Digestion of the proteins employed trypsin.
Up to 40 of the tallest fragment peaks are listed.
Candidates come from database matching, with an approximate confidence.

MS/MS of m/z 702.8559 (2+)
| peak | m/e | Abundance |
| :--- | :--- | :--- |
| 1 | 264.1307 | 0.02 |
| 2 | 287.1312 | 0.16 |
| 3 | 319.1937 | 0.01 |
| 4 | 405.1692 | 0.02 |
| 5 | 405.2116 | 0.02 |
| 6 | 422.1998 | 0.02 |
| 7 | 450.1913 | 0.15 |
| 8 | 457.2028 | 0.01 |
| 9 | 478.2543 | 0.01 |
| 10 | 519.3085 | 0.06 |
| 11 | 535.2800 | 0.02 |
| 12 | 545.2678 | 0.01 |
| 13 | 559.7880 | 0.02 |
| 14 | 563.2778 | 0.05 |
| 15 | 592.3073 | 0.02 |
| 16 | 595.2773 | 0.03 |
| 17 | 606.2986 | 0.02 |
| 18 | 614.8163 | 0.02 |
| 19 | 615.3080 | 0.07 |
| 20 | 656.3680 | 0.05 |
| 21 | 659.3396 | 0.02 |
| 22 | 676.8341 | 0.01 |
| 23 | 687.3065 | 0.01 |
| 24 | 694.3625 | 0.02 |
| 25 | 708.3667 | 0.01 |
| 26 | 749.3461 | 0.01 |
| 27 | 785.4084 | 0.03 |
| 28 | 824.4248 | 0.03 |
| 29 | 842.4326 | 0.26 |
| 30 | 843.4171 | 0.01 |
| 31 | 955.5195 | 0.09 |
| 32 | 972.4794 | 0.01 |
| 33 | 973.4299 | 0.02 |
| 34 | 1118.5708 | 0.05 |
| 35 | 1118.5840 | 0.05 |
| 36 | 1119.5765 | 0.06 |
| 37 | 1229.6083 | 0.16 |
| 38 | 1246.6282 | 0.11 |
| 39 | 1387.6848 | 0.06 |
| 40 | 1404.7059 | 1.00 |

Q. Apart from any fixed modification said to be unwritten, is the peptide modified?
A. No, none.

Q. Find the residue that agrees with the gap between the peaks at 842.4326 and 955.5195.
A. A gap of 113.0869 fits leucine or isoleucine (L/I), residue mass 113.0841.

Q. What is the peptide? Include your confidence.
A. SAQYIGEHSLATK [99%]

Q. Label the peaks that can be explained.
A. y3 +ATK 319.1937, y5 +SL 519.3085, y6 +H 656.3680, y7 +E 785.4084, y8 +G 842.4326, y9 +I 955.5195, y9^2 478.2543, y10 +Y 1118.5840, y10^2 559.7880, y11 +Q 1246.6282, y12^2 +A 659.3396, b3 +SAQ 287.1312, b4 +Y 450.1913, b5 +I 563.2778, b7 +GE 749.3461, b9 +HS 973.4299, y8-18 824.4248, y11-17 1229.6083, y11-18^2 614.8163, y11-17^2 615.3080, b5-18 545.2678, a4 422.1998, a5 535.2800, precursor 1404.7059, int(QYI) 405.2116

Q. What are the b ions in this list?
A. b3, b4, b5, b7 and b9.

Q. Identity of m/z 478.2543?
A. The ion y9^2 gives the peak at m/z 478.2543; it corresponds to the last 9 residues (IGEHSLATK), charge 2+.

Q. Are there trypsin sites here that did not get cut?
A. It has none.